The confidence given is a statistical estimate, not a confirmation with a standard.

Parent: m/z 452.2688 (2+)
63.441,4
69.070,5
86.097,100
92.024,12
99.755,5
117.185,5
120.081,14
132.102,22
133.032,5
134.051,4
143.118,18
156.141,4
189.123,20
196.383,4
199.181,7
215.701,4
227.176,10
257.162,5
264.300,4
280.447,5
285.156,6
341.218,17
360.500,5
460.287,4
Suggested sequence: ILNLFGGGI [99%]
PTMs: none
Elemental formula: C43H70N10O11
Explained intensity: 68%
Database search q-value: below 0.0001
Interpreted peaks:
63.441,4 n/a
69.070,5 n/a
86.097,100 L/I immonium
92.024,12 n/a
99.755,5 n/a
117.185,5 n/a
120.081,14 F immonium
132.102,22 y1
133.032,5 n/a
134.051,4 n/a
143.118,18 n/a
156.141,4 n/a
189.123,20 y2
196.383,4 n/a
199.181,7 a2
215.701,4 n/a
227.176,10 b2
257.162,5 n/a
264.300,4 n/a
280.447,5 n/a
285.156,6 y4-H2O
341.218,17 b3
360.500,5 n/a
460.287,4 n/a

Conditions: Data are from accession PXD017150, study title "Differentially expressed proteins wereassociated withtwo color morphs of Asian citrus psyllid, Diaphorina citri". Sample: Diaphorina citri. Proteins were proteolysed with trypsin. Acquired on Q Exactive.